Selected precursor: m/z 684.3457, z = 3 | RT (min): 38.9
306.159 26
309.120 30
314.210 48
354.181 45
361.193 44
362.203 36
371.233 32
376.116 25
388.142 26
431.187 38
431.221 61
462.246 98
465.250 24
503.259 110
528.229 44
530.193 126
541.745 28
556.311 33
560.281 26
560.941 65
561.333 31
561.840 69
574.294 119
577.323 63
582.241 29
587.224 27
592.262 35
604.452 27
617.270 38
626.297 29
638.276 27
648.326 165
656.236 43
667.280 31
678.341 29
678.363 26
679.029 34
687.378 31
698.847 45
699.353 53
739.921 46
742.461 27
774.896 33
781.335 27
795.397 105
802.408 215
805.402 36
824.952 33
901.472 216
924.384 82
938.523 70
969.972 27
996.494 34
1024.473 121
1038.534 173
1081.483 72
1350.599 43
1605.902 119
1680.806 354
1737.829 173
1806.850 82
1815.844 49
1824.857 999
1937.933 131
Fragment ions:
- y5, 503.259
- y6, 574.294
- y7, 687.378
- y8, 802.408
- y9, 901.472
- y10, 1038.534
- y16, 1680.806
- y17, 1737.829
- y18, 1824.857
- y19, 1937.933
- b3, 314.210
- b4, 371.233
- b15(2+), 774.896
- y18-H2O, 1806.850
- precursor-H2O(3+), 678.341
- int MED, 376.116
- int DLHV, 465.250
- int PGMED, 530.193
Ranked matches:
1. ILSGPGMEDLHVDLAAAEGR, 99%
Molecular formula: C87H143N25O30S
Calculated mass: 2050.0153 Da
Precursor mass error: -0.0 ppm
Matched intensity: 56%
Cleavages seen: 10 of 19
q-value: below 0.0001
Organism: Caulobacter vibrioides
Precursor neutral mass: 2050.015 Da
Another precursor seems to contribute: GETGDNFWTWR (2+, m/z 684.80): y3 462.246, y4 648.326, y5 795.397, y7 1024.473, y8 1081.483

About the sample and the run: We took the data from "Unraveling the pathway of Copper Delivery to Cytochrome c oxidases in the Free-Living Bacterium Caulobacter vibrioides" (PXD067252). Source species: Caulobacter vibrioides NA1000. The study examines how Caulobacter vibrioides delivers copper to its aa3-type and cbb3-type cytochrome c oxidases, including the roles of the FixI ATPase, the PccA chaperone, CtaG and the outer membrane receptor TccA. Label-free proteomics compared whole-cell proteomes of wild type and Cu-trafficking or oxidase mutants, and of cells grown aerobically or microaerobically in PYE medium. Experimental condition: strain: NA1000; material: whole cells. Digestion of the proteins employed trypsin. Instrument | timsTOF Pro.